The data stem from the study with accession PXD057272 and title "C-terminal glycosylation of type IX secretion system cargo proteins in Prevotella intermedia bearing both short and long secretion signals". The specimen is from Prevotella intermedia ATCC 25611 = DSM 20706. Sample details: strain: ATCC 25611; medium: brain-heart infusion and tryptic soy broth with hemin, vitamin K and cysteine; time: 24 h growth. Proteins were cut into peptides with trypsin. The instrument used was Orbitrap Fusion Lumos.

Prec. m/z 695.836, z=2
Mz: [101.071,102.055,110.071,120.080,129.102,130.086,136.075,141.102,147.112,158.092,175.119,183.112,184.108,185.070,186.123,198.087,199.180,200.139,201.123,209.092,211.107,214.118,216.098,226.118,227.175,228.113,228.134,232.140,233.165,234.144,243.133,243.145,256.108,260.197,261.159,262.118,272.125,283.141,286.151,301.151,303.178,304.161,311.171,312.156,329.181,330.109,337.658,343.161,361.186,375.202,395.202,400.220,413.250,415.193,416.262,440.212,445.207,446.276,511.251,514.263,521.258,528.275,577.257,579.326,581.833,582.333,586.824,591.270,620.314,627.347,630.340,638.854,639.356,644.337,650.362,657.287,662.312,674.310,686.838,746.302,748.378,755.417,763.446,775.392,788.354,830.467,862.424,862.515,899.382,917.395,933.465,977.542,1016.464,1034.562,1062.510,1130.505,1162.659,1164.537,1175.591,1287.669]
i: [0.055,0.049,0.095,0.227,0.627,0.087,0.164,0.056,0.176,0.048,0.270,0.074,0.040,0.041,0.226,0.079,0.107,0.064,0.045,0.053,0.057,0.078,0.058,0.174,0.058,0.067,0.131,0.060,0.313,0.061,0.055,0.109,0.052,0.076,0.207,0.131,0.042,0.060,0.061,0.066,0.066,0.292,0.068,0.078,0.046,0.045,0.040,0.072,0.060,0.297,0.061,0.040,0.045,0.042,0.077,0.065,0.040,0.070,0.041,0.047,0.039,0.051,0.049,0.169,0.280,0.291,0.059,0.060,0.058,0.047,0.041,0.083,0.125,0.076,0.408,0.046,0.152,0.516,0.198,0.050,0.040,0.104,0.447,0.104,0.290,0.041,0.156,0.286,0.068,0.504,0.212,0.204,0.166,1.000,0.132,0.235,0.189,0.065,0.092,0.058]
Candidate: LFNVENPSADER
Reliability: confident
Close rivals: nothing close
PTMs: none
Chemical formula: C59H91N17O22
Theoretical neutral mass: 1389.6525 Da
Intensity explained: 29%
Bonds covered: 8 of 11
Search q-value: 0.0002
Observed mass: 1389.657 Da
Peak labels: Imm-E = 102.055, Imm-F = 120.080, y1-NH3 = 158.092, y1 = 175.119, a2 = 233.165, b2 = 261.159, y2-H2O = 286.151, y2 = 304.161, y6^2+ = 337.658, int NVE = 343.161, int FNV = 361.186, b3 = 375.202, int VENP = 440.212, y5 = 577.257, y6-NH3 = 657.287, y6 = 674.310, y7 = 788.354, y8-H2O = 899.382, y8 = 917.395, y9 = 1016.464, y10 = 1130.505
Likely interfering peptide: INKGDVIAYIQR, 2+, precursor 695.40. Ions: b2 = 228.134, y2 = 303.178, b4 = 413.250, y3 = 416.262, b5 = 528.275, y4 = 579.326, b6 = 627.347, y5 = 650.362, y6 = 763.446, y7 = 862.515, y8 = 977.542, y9 = 1034.562, y10 = 1162.659